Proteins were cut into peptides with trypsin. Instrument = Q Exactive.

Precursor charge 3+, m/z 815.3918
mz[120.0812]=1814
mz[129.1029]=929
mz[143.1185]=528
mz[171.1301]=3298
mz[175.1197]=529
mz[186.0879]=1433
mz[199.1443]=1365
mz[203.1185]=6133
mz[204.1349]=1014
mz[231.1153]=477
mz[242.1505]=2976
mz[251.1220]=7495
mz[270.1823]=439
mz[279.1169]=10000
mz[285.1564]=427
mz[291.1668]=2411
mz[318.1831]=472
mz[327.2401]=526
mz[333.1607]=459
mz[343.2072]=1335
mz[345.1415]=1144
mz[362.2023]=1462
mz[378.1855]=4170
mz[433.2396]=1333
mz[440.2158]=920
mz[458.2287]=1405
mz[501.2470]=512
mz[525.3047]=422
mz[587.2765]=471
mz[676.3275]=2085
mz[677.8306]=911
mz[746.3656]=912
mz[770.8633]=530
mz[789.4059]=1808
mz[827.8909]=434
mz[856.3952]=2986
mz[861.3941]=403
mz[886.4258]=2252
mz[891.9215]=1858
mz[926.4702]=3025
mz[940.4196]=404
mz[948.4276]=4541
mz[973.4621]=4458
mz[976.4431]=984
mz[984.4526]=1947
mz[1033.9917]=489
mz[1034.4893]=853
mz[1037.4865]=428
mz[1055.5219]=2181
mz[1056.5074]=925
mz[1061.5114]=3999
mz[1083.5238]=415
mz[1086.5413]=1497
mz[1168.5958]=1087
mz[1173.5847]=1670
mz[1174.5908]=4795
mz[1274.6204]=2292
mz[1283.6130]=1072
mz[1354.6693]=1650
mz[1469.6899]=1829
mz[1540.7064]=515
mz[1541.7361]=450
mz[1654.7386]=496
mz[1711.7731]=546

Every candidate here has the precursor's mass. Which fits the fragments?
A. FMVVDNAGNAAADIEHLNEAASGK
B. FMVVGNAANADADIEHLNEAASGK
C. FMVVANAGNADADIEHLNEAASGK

Choose C, FMVVANAGNADADIEHLNEAASGK. Number of matched b and y ions: 18 for A, 22 for B and 25 for C.

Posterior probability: 99%
Assigned peaks:
120.0812 Imm-F
129.1029 y1-H2O
186.0879 int(AN)
199.1443 int(VV)
204.1349 y2
231.1153 int(MV)
251.1220 a2
270.1823 int(VVA)
279.1169 b2
285.1564 int(VAN)
291.1668 y3
362.2023 y4
378.1855 b3
433.2396 y5
676.3275 y7
677.8306 y13++
770.8633 y15++
789.4059 y8
827.8909 y16++
856.3952 y17++
886.4258 b9-H2O
891.9215 y18++
926.4702 y9
940.4196 y19-NH3++
984.4526 y20++
1033.9917 y21++
1034.4893 y21++ M+1
1037.4865 y10-H2O
1055.5219 y10
1083.5238 y22++
1168.5958 y11
1283.6130 y12
1354.6693 y13
1469.6899 y14
1540.7064 y15
1654.7386 y16
1711.7731 y17